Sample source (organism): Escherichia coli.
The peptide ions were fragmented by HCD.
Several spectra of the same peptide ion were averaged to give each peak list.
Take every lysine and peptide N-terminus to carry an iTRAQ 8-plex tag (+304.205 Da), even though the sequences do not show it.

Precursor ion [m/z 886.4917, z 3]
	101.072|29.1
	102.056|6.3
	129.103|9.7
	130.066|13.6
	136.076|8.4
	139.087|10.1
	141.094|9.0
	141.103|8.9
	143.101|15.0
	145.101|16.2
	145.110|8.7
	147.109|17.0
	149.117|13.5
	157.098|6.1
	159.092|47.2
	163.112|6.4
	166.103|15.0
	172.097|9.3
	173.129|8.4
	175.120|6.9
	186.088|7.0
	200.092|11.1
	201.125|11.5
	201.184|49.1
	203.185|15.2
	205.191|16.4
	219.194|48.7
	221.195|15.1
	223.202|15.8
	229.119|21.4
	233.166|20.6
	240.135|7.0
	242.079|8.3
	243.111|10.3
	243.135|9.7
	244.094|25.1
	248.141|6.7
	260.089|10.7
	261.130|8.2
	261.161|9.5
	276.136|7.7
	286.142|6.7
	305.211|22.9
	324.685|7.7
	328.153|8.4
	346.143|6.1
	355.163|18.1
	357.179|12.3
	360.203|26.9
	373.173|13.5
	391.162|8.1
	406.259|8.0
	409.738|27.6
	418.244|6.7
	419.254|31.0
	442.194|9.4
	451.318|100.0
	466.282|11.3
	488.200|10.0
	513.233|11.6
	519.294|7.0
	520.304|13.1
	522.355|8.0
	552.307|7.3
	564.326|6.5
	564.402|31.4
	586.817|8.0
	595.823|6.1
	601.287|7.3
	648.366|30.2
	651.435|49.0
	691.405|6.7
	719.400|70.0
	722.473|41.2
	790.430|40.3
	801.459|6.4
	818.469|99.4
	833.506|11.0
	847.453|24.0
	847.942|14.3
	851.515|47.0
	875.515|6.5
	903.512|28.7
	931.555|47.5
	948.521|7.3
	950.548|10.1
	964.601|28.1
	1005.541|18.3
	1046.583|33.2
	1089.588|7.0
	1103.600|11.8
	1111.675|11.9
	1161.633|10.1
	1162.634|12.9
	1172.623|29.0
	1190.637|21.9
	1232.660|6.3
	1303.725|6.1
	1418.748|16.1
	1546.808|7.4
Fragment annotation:
* 451.318 = y1 +K
* 564.402 = y2 +L
* 651.435 = y3 +S
* 722.473 = y4 +A
* 851.515 = y5 +E
* 964.601 = y6 +I
* 1111.675 = y7 +F
* 419.254 = b1 +N
* 520.304 = b2 +T
* 648.366 = b3 +Q
* 719.400 = b4 +A
* 818.469 = b5 +V
* 931.555 = b6 +L
* 1046.583 = b7 +D
* 1103.600 = b8 +G
* 1190.637 = b9 +S
* 1303.725 = b10 +L
* 1418.748 = b11 +D
* 1546.808 = b12 +Q
* 833.506 = y5-18
* 1172.623 = b9-18
* 691.405 = a4
* 1162.634 = a9
* 173.129 = internal SL-28
* 201.125 = internal SL
* 229.119 = internal LD
* 233.166 = internal FI-28
* 242.079 = internal DGS-18
* 243.135 = internal IE
* 244.094 = internal DQ
* 248.141 = internal QF-28
* 260.089 = internal DGS
* 261.161 = internal FI
* 276.136 = internal QF
* 286.142 = internal LDG
* 357.179 = internal LDQ
* 373.173 = internal LDGS
* 391.162 = internal DQF
* 101.072 = immonium Q
* 102.056 = immonium E
* 305.211 = cleaved tag
ID: NTQAVLDGSLDQFIEASLK
ID confidence: very high
PTMs: only the fixed ones
Calculated monoisotopic mass: 2656.4533 Da
Explained intensity: 55%